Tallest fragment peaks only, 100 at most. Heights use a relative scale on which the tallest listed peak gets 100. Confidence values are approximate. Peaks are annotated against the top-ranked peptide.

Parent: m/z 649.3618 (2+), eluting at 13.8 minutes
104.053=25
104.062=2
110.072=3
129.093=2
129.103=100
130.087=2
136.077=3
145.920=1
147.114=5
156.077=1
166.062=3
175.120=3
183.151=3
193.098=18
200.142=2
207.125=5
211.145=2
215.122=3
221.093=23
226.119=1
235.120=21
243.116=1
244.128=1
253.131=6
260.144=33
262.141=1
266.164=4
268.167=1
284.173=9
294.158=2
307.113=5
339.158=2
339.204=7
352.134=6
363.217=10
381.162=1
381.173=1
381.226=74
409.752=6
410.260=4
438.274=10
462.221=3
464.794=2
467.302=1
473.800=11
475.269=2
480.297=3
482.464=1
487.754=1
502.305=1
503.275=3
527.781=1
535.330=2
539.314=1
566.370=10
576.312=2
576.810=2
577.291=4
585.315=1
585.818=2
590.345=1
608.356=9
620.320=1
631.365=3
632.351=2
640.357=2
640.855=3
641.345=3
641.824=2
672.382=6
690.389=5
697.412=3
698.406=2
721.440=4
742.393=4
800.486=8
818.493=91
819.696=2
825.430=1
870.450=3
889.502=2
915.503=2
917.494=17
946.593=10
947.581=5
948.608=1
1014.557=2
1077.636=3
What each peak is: y1 +K at 147.114; y2 +H at 284.173; y3 +P at 381.226; y4 +V at 480.297; y6 +GA at 608.356; y7 +I at 721.440; y8 +P at 818.493; y8++ at 409.752; y9 +K at 946.593; y9++ at 473.800; y10 +M at 1077.636; y10++ at 539.314; b2 +GY at 221.093; b3 +M at 352.134; b5 +KP at 577.291; b9 at 917.494; b10 +P at 1014.557; b11++ +H at 576.312; y1-H2O at 129.103; y1-NH3 at 130.087; y2-H2O at 266.164; y3-H2O at 363.217; b4-H2O at 462.221; a2 at 193.098; a9 at 889.502; precursor-H2O++ at 640.357; precursor-NH3++ at 640.855; internal PI-CO at 183.151; internal PH-CO at 207.125; internal PI at 211.145; internal PH at 235.120; internal MK at 260.144; internal PIG at 268.167; internal PIGA at 339.204; internal PIGAV at 438.274; internal PIGAVP at 535.330; Imm-M at 104.053; Imm-H at 110.072; Imm-Y at 136.077; b11++ iso1 at 576.810
Matches: {"GYMKPIGAVPHK": "high, 99%"}
Mods: none
Formula: C60H96N16O14S
Calculated monoisotopic mass: 1296.7013 Da
Bond coverage: 9 of 11
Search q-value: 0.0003
Precursor neutral mass: 1296.709 Da
Order not fixed by the main ion series: G1-Y2, G7-A8

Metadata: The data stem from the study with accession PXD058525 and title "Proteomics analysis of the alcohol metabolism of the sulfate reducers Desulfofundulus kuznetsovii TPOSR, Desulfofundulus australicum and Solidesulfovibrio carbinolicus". Sample conditions: material: cells; genotype: wild type; treatment: electron donor: ethanol; dose: 20 mM; medium: sulfate basal medium with cobalt and vitamin B12; time: mid-exponential phase. Protease for the digest: trypsin. Which instrument and fragmentation? Orbitrap Exploris 480 and HCD.